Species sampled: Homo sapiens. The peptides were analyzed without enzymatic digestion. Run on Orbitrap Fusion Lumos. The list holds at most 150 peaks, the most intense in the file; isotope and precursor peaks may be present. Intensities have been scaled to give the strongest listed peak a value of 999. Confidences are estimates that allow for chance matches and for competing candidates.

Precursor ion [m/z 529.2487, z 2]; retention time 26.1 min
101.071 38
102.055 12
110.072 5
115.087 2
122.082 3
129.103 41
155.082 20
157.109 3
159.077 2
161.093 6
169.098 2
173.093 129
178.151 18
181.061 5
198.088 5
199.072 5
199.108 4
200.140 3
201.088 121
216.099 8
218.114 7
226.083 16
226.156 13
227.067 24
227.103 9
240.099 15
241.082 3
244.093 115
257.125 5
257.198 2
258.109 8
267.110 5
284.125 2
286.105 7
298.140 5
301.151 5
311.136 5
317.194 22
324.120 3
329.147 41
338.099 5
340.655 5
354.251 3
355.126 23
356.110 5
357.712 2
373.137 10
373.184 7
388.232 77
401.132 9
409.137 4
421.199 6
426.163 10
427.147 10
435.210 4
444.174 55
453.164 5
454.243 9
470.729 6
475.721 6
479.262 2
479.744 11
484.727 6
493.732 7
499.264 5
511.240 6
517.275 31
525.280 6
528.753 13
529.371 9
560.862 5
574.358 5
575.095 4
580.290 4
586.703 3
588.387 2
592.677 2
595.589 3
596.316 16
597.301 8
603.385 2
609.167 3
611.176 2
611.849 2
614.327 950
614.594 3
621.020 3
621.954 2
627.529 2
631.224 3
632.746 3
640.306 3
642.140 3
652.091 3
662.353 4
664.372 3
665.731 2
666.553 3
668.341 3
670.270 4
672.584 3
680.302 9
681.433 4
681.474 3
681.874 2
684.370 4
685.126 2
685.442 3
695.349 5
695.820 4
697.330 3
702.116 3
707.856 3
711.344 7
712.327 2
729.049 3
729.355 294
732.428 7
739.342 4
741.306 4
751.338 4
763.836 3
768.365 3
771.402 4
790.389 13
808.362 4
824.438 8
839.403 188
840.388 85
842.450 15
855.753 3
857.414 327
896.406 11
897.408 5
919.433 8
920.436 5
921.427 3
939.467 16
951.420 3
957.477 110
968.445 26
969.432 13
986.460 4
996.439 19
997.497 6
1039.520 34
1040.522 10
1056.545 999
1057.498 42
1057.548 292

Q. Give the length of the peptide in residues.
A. A total of 10 residues.

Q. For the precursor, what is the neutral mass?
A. It comes to 1056.483 Da, via (m/z − 1.00728) × 2.

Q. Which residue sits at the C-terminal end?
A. It is alanine (A).

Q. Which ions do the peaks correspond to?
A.
y2 161.09
y3 317.19
y4 388.23
y5 517.28
y6 614.33
y7 729.36
y8 857.41
y9 986.46
y9(2+) 493.73
b2 201.09
b3 329.15
b4 444.17
b6 670.27
b7 741.31
b9 968.45
b9(2+) 484.73
y5-H2O 499.26
y6-H2O 596.32
y6-NH3 597.30
y7-H2O 711.34
y7-NH3 712.33
y8-H2O 839.40
y8-NH3 840.39
y9-NH3 969.43
b3-H2O 311.14
b4-H2O 426.16
b4-NH3 427.15
b9-NH3 951.42
b9-H2O(2+) 475.72
a2 173.09
a3 301.15
precursor 1057.50
internal PE-CO 199.11
internal QD-CO 216.10
internal PE 227.10
internal EQ-H2O 240.10
internal QD 244.09
internal EQ 258.11
internal PEA 298.14
internal EQD-H2O 355.13
internal EQD 373.14
internal PEAR 454.24
internal PEARA 525.28
immonium Q 101.07
immonium E 102.06

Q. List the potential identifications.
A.
- AEQDPEARAA | 99%

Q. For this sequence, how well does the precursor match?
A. The calculated m/z equals 529.2491; accordingly, the error equals -0.7 ppm.

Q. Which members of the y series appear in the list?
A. y2, y3, y4, y5, y6, y7, y8 and y9.